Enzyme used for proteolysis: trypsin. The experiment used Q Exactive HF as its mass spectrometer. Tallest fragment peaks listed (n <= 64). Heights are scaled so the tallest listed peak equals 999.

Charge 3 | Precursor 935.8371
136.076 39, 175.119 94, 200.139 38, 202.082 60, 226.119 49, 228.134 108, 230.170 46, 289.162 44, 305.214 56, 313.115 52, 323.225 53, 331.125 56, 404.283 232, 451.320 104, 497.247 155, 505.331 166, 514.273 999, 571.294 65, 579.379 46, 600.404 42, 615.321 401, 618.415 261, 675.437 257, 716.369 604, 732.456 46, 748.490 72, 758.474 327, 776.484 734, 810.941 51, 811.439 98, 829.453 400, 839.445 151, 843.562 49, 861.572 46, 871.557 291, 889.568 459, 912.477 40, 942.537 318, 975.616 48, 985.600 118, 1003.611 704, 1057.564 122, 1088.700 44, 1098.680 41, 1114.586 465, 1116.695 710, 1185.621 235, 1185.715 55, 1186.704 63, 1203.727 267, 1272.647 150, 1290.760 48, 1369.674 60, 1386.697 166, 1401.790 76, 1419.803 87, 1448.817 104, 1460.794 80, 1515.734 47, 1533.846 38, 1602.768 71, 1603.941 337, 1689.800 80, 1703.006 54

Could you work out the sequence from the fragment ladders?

Neutral precursor mass: 2804.489 Da, from m/z 935.8371 at charge 3+.

y ladder (C-terminus first), start = water + proton (19.018):
y1 175.119: +156.101 = R
y2 289.162: +114.043 = N
y4 514.273: +225.111 = maybe P + Q; order not shown
y5 615.321: +101.048 = T
y6 716.369: +101.048 = T
y7 829.453: +113.084 = L/I
y8 942.537: +113.084 = L/I
y9 1057.564: +115.027 = D
y10 1114.586: +57.022 = G
y11 1185.621: +71.035 = A
y12 1272.647: +87.026 = S
y13 1386.697: +114.050 = N
y14 1515.734: +129.037 = E
y15 1602.768: +87.034 = S
y16 1689.800: +87.032 = S
Between the last y ion and the whole peptide (MH+): 1115.70 = a gap (residues unknown)

From the N-terminus, the b series, with one proton (1.007) as its origin:
b1 404.283: +403.276 = V with the terminal +304.21
b2 505.331: +101.048 = T
b3 618.415: +113.084 = L/I
b4 675.437: +57.022 = G
b5 776.484: +101.047 = T
b6 889.568: +113.084 = L/I
b7 1003.611: +114.043 = N
b8 1116.695: +113.084 = L/I
b9 1203.727: +87.032 = S
b10 1290.760: +87.033 = S
b11 1419.803: +129.043 = E
b12 1533.846: +114.043 = N

Reading, N- to C-terminus: (tmtpro)-VTLGTLNLSSENSAGDLLTT[225.111 Da]NR (unresolved stretches are given as masses). L stands for leucine or isoleucine, which have the same mass.

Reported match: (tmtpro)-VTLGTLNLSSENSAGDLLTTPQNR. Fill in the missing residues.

PQ weighs 225.111, for the gap of 225.111.
Calculated mass 2804.484 Da; observed 2804.489 Da.

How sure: almost certain, 99%
Fragment assignments: y4 at 514.27, b5 at 776.48, b8 at 1116.70, b7 at 1003.61, y6 at 716.37, y10 at 1114.59, b6 at 889.57, y5 at 615.32, y7 at 829.45, b5-H2O at 758.47, y8 at 942.54, b6-H2O at 871.56, b9 at 1203.73, b3 at 618.42, b4 at 675.44, y11 at 1185.62, b1 at 404.28, y13 at 1386.70, b2 at 505.33, y4-NH3 at 497.25, y12 at 1272.65, y9 at 1057.56, b7-H2O at 985.60, LN internal at 228.13, y7-H2O at 811.44, y1 at 175.12, b11 at 1419.80, y16 at 1689.80, b11-H2O at 1401.79, a5 at 748.49, y15 at 1602.77, b9-NH3 at 1186.70, y13-NH3 at 1369.67, NS internal at 202.08, SEN internal at 331.13, cleaved tag at 305.21, b9-H2O at 1185.72, SEN-H2O internal at 313.12, PQ internal at 226.12, b10 at 1290.76, a7 at 975.62, y14 at 1515.73, a6 at 861.57, y2 at 289.16, a8 at 1088.70, b3-H2O at 600.40, b8-H2O at 1098.68, b12 at 1533.85, LN-CO internal at 200.14